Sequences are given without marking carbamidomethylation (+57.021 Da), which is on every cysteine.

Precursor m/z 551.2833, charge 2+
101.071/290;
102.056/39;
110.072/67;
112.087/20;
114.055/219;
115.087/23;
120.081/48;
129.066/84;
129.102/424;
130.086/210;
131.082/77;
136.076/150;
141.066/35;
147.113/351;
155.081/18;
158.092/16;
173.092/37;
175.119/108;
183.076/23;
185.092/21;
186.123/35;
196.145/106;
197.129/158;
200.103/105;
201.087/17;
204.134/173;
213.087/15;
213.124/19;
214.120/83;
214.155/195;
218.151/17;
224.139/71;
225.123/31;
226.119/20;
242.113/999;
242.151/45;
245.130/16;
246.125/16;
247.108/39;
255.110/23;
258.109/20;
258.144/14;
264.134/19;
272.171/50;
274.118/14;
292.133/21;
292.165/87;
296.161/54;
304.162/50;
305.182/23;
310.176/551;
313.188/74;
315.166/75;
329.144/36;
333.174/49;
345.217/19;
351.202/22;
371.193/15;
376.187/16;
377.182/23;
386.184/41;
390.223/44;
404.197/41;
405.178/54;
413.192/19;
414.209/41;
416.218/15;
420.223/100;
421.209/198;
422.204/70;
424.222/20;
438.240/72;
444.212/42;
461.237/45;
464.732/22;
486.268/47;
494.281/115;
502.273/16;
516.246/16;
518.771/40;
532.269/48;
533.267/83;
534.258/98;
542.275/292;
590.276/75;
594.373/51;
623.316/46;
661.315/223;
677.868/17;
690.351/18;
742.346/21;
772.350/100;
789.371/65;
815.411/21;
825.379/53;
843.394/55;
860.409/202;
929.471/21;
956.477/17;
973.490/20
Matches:
  QLAQAEQEGK (confidence 99%)
Modified residues: none
Precursor mass error: +5.3 ppm
Matched intensity: 43%
Protein: Centrosome-associated protein CEP250 (CEP250, Q9BV73)
Residues: 832-841
Neutral mass: 1100.552 Da
Residues whose order the peaks leave open: none
Matched peaks: y1 +K (147.113) | y2 +G (204.134) | y3 +E (333.174) | y4 +Q (461.237) | y5 +E (590.276) | y6 +A (661.315) | y7 +Q (789.371) | y8 +A (860.409) | y9 +L (973.490) | b2 +QL (242.151) | b3 +A (313.188) | y1-H2O (129.102) | y1-NH3 (130.086) | y2-H2O (186.123) | y3-H2O (315.166) | y4-NH3 (444.212) | y7-NH3 (772.350) | y7-H2O^2 (386.184) | y8-NH3 (843.394) | y9-NH3 (956.477) | b2-H2O (224.139) | b2-NH3 (225.123) | b3-NH3 (296.161) | b4-NH3 (424.222) | b5-H2O (494.281) | b6-H2O (623.316) | a1 (101.071) | a2 (214.155) | precursor-H2O^2 (542.275) | internal QAE (329.144) | imm(E) (102.056)

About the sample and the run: The sample analysed here came from Homo sapiens. Protease used: trypsin. Method used for fragmentation: HCD.